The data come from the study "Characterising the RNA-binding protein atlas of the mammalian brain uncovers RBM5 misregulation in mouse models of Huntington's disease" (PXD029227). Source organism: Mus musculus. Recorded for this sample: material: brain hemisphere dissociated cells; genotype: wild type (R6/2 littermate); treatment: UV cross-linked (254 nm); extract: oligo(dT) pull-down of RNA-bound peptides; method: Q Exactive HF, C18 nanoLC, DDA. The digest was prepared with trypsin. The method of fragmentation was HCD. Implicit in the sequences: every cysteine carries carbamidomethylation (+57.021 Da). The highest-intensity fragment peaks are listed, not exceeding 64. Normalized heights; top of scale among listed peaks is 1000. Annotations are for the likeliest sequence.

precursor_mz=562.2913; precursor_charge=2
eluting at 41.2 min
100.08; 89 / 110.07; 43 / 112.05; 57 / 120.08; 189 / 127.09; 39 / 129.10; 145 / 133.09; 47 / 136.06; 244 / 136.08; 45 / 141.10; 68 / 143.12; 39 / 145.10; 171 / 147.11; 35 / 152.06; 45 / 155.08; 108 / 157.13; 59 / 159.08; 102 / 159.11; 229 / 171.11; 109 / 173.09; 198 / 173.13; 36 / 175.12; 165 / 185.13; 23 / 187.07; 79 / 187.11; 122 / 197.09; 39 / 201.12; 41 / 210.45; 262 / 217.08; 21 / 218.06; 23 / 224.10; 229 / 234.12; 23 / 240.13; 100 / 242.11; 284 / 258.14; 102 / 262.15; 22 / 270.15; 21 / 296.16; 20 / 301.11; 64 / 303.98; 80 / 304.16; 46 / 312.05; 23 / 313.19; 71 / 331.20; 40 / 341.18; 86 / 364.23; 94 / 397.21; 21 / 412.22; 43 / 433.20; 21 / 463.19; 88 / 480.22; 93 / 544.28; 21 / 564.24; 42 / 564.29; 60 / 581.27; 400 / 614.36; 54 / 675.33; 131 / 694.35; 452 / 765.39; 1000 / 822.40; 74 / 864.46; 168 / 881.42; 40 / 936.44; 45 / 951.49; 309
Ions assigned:
mz,ion
175.12,y1 +R
262.15,y2 +S
480.22,y3 +W[+31.9898]
581.27,y4 +T
694.35,y5 +L
765.39,y6 +A
864.46,y7 +V
951.49,y8 +S
173.09,b2 +AT
463.19,y3-NH3
564.24,y4-NH3
155.08,b2-H2O
242.11,b3-H2O
341.18,b4-H2O
412.22,b5-H2O
145.10,a2
143.12,int VA-CO
157.13,int AL-CO
159.11,int SV-CO
171.11,int VA
185.13,int AL
187.11,int SV
240.13,int SVA-H2O
258.14,int SVA
First choice: ATSVALTW[+31.9898]SR
Posterior probability: 90%
Molecular formula: C48H78N14O17
Bonds covered: 8 of 9
Source protein: Contactin-1 (Cntn1, P12960)
Location: 619-628